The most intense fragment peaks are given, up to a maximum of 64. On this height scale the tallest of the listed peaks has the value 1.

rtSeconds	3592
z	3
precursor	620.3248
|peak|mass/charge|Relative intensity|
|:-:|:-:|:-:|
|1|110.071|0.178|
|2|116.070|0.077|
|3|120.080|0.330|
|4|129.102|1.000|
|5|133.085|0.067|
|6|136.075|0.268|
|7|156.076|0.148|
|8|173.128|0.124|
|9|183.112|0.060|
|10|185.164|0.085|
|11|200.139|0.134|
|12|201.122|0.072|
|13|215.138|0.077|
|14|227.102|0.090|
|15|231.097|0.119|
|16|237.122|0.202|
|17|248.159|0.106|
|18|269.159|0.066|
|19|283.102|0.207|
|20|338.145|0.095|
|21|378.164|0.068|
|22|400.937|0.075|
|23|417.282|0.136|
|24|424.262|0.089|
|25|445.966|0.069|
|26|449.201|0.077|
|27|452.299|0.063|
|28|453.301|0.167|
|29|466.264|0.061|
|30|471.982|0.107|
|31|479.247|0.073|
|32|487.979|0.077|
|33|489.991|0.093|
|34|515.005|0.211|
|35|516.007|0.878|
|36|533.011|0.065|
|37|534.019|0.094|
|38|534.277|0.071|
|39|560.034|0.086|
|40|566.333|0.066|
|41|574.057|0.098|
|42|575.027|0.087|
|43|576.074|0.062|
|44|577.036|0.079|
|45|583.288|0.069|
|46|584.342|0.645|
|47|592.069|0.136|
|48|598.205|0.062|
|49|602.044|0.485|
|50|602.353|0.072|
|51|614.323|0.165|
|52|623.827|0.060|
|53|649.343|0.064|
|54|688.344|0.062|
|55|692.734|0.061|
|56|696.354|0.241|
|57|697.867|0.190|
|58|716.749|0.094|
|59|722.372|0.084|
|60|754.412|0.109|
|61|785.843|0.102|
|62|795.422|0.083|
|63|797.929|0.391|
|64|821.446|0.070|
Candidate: EDHVKLVNEVTEFAKT, probability 90%
Molecular formula: C82H131N21O28; Calculated monoisotopic mass: 1857.9472 Da; Bond coverage: 5 of 15; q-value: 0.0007; Species: Homo sapiens
Ion assignments: {"120.08": "F immonium", "696.35": "y(6)", "110.07": "H immonium", "248.16": "y(2)", "795.42": "y(7)", "116.07": "y(2)-NH3^2", "821.45": "b(7)", "688.34": "b(12)-H2O^2", "466.26": "y(4)", "623.83": "b(11)-H2O^2"}

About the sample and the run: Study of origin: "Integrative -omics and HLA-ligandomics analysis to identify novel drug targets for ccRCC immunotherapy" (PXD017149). The biological source of the sample is Homo sapiens. Recorded for this sample: material: tumor tissue; clinical group: clear cell renal cell carcinoma; extract: HLA class II peptides (Tü39 and L243 immunoprecipitation). Data were acquired on peptides that had not been treated with a protease. Instrument: LTQ Orbitrap, HCD.